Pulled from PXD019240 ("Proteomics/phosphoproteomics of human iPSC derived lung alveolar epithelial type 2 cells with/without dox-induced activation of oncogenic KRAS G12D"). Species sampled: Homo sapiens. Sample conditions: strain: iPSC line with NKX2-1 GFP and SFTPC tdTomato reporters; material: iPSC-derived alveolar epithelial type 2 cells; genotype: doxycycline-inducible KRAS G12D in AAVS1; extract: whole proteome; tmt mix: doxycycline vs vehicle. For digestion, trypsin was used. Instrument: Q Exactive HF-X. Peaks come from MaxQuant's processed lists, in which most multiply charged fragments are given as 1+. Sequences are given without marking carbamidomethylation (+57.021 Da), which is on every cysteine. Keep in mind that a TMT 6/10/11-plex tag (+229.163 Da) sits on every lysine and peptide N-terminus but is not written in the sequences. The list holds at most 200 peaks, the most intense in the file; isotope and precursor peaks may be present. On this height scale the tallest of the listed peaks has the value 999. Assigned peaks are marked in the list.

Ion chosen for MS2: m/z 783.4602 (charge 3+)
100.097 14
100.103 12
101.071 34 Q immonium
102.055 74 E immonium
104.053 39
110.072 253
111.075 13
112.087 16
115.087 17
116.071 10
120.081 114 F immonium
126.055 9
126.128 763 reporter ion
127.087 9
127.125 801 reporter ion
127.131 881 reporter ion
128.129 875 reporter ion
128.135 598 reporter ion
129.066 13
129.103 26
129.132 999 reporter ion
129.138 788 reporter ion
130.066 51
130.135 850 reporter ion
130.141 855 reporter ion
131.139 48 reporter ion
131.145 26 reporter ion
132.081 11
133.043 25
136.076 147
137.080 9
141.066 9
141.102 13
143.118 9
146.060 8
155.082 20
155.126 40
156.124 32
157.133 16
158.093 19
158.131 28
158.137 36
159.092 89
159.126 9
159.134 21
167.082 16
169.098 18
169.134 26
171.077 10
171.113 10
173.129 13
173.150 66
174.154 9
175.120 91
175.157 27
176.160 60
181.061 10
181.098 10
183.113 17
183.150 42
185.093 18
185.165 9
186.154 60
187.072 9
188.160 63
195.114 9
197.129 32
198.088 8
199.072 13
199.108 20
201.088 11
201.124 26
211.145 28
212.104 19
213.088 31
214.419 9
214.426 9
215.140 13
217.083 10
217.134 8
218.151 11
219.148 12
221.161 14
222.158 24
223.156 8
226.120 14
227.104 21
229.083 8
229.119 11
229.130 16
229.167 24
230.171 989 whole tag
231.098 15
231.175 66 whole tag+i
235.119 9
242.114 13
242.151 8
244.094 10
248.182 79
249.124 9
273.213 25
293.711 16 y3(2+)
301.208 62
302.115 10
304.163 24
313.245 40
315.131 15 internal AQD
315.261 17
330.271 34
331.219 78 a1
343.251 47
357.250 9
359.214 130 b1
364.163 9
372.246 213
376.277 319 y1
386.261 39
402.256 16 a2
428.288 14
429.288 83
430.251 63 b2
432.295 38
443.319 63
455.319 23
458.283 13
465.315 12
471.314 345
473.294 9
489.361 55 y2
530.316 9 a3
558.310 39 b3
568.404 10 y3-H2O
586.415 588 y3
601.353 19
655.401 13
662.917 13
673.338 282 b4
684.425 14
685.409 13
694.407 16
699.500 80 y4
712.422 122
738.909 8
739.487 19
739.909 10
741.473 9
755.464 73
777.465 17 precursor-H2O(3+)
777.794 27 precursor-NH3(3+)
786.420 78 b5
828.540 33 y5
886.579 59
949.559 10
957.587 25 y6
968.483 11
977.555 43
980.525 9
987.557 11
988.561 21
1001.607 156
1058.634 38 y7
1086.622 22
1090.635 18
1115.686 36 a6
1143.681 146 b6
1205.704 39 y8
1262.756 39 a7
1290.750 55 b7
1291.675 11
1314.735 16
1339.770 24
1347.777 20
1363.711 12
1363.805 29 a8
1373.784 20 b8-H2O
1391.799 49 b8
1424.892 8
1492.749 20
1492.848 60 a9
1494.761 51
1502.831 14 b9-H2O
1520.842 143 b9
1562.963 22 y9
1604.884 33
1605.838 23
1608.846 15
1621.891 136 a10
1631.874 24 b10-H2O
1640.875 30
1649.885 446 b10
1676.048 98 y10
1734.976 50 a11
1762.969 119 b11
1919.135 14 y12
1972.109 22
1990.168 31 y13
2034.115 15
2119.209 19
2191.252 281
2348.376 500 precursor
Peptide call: EAQDIKFTEEIPLK
Assignment confidence: very strong, 99%
Not ruled out: none close
Modifications: only the fixed ones
Chemical formula: C99[13C]12H181N20[15N]3O31
Theoretical neutral mass: 2347.3607 Da
Intensity explained: 74%
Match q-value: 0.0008
Residues the ladder does not order: none